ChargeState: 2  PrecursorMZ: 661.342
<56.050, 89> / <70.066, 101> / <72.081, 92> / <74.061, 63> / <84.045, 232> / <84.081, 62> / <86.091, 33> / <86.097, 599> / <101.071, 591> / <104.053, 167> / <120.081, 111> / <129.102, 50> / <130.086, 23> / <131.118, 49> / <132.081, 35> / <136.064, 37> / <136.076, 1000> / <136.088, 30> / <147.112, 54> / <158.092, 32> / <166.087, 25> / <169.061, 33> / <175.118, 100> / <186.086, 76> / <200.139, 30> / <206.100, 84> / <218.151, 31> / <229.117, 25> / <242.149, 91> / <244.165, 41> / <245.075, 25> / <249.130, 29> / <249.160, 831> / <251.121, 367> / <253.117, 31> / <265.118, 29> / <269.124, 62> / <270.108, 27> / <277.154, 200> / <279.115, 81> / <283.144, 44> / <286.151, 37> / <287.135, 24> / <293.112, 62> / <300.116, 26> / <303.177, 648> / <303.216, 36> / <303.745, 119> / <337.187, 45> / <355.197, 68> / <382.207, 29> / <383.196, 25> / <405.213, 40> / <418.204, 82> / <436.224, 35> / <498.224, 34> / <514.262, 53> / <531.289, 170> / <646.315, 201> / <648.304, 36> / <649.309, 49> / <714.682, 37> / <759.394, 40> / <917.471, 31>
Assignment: YLQGTIDLDQR (near certain, 99%)
Measured neutral mass: 1320.669 Da
What each peak is:
Imm-T 74.061
Imm-Q-NH3 84.045
Imm-L/I 86.097
Imm-Q 101.071
Imm-Y 136.076
y1-NH3 158.092
y1 175.118
internal-QG 186.086
internal-ID 229.117
internal-LQ 242.149
a2 249.160
internal-QGT-H2O 269.124
b2 277.154
y2-NH3 286.151
internal-QGT 287.135
y2 303.177
b3 405.213
y3 418.204
y4-NH3 514.262
y4 531.289
y5 646.315
y6 759.394
y8 917.471

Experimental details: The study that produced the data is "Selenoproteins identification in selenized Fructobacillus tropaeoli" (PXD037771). organism=Fructobacillus tropaeoli. Recorded for this sample: strain: CRL 2034; material: cell-free extract; medium: MRSf; time: 24 h growth; extract: size-exclusion chromatography selenium peak fraction, trypsin digest. Proteins were subjected to digestion with trypsin. The instrument in this experiment was Q Exactive HF; ions were fragmented by HCD.